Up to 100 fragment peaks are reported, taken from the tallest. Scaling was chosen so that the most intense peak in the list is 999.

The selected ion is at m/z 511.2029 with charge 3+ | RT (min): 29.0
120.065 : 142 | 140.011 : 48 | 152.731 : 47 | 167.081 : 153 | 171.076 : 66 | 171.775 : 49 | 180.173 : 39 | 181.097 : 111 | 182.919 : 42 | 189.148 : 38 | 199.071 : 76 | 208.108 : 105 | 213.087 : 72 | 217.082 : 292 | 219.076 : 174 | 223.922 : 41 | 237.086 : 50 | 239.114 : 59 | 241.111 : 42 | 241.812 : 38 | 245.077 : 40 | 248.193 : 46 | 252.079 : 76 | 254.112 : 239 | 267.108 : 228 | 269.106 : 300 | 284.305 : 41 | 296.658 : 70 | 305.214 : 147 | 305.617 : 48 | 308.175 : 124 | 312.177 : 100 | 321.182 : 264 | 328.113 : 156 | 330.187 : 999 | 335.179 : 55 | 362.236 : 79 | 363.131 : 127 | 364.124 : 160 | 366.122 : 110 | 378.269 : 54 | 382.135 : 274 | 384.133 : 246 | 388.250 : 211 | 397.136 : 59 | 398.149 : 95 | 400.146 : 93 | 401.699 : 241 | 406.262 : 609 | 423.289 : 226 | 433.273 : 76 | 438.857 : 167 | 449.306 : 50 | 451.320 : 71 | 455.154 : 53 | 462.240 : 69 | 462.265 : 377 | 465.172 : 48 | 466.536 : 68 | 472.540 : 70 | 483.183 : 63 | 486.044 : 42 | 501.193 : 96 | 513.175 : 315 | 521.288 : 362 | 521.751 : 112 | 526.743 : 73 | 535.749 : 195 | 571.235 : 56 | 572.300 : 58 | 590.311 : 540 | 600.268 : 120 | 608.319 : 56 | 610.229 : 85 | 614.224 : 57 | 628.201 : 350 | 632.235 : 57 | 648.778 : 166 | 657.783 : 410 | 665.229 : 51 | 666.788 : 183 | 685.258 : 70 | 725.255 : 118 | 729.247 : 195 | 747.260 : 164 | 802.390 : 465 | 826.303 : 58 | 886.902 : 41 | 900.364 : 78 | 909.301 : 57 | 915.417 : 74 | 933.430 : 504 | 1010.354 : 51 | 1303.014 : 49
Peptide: [+304.2071]-TDS[+79.9663]PDMHEDT
Assignment confidence: near certain, 99%
Alternatives: none
Chemical formula: C52[13C]7H92N13[15N]2O28PS
Theoretical neutral mass: 1530.5870 Da
Precursor error: -0.1 ppm
Share of listed intensity explained: 43%
Backbone bonds with an ion: 6 of 9
Source protein: DET1- and DDB1-associated protein 1 (DDA1, Q9BW61)
Location: 93-102
Species: Homo sapiens
Observed mass: 1530.587 Da
Order not shown by the fragments: S3-P4, H7-D9
Peak identities: 120.065 is y1, 217.082 is y2-H2O, 305.214 is tag ion, 364.124 is internal HED-H2O, 378.269 is a1, 382.135 is internal HED, 384.133 is internal DMH, 398.149 is internal MHE, 406.262 is b1, 483.183 is y4-H2O, 501.193 is y4, 513.175 is internal DMHE, 521.288 is b2, 535.749 is b7-H3PO4²⁺, 590.311 is b3-H3PO4, 600.268 is b8-H3PO4²⁺, 610.229 is internal PDMHE, 614.224 is y5-H2O, 632.235 is y5, 657.783 is b9-H3PO4²⁺, 725.255 is internal PDMHED, 729.247 is y6-H2O, 747.260 is y6, 802.390 is b5-H3PO4, 826.303 is y7-H2O, 900.364 is b5, 933.430 is b6-H3PO4

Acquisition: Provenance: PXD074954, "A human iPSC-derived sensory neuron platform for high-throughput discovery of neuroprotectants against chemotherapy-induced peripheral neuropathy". Species sampled: Homo sapiens. Sample conditions: run type: fraction series; extract: Fe-NTA phosphopeptide enrichment; fraction: 5. The sample was digested using trypsin. The mass spectrometer used was Orbitrap Ascend, with HCD as the fragmentation method.